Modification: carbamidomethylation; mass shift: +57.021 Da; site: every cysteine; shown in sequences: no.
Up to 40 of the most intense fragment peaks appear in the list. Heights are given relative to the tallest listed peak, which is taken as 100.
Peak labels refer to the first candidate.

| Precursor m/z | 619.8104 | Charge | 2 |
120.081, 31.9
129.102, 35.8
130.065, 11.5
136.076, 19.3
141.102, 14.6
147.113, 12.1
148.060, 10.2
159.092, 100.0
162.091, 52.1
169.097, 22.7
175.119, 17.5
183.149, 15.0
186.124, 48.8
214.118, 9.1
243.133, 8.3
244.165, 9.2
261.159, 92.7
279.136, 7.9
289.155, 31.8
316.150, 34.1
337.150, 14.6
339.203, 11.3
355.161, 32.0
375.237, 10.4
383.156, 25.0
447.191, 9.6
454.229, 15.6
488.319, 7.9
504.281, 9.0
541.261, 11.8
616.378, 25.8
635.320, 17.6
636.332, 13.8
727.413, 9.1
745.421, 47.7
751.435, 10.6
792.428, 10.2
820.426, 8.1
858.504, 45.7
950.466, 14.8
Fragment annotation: y1 148.060, y3 316.150, y4 447.191, y8 950.466, b2 289.155, b6 792.428, a2 261.159, internal-LDKF 504.281, imm(F) 120.081, imm(Y) 136.076
Match: [+26.0157]-VYLDKFMPAE
Assignment confidence: low
Neutral mass: 1237.606 Da

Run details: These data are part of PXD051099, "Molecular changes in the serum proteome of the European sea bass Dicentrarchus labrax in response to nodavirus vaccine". Sample source (organism): Dicentrarchus labrax. Recorded for this sample: material: blood serum. Peptides were produced with trypsin as the protease. Mass spectrometer: Orbitrap Exploris 480.